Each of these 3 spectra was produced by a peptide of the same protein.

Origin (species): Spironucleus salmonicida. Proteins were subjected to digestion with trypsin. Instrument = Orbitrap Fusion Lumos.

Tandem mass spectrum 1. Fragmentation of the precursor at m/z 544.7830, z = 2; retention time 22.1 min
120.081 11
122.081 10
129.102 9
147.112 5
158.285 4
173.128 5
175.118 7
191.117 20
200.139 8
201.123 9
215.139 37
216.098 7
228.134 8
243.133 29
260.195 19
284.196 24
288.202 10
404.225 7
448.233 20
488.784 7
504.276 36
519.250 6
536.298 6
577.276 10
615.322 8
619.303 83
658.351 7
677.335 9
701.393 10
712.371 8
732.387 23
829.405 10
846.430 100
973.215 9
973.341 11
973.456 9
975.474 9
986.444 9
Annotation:
m/z 175.118: y1+ +R
m/z 288.202: y2+ +L
m/z 504.276: y4+ +SE
m/z 619.303: y5+ +D
m/z 732.387: y6+ +I
m/z 846.430: y7+ +N
m/z 975.474: y8+ +E
m/z 243.133: b2+ +LE
m/z 829.405: y7-NH3+
m/z 215.139: a2+
m/z 200.139: int NI-CO
m/z 228.134: int NI
Sequences that fit:
- LENIDSELR, 99%

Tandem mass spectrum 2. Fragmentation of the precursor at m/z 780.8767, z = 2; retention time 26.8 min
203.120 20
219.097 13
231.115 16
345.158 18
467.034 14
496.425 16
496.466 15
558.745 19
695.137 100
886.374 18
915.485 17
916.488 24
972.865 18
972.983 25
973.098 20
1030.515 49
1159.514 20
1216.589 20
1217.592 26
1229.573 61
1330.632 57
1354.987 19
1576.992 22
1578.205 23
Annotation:
m/z 219.097: y2+ +AE
m/z 915.485: y8+
m/z 1030.515: y9+ +D
m/z 1216.589: y10+ +W
m/z 1330.632: y11+ +N
m/z 231.115: b2+ +MV
m/z 345.158: b3+ +N
m/z 558.745: b9++
m/z 1229.573: b10+ +I
m/z 203.120: a2+
m/z 1217.592: y10+ iso1
Sequences that fit:
- MVNWDGERQIIAE, 99%

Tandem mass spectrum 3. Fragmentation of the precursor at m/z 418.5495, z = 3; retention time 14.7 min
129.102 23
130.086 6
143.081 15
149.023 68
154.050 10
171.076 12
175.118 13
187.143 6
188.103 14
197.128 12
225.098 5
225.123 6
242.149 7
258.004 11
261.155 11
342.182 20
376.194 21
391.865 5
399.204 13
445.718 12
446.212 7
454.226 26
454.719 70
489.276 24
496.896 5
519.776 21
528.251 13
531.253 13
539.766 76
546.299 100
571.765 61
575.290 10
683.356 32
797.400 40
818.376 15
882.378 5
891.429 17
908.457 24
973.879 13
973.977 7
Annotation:
m/z 175.118: y1+ +R
m/z 376.194: y3+ +NS
m/z 489.276: y4+ +L
m/z 546.299: y5+ +G
m/z 683.356: y6+ +H
m/z 342.182: y6++
m/z 797.400: y7+ +N
m/z 399.204: y7++
m/z 519.776: y9++ +LQ
m/z 454.226: y8-H2O++
m/z 454.719: y8-NH3++
m/z 531.253: b10-H2O++
m/z 188.103: a2+
m/z 242.149: int LQ
Sequences that fit:
- NTLQNHGLNSR, 99%

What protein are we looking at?
Dynein regulatory complex subunit 7 C-terminal domain-containing protein (SS50377_14676, V6LNV6).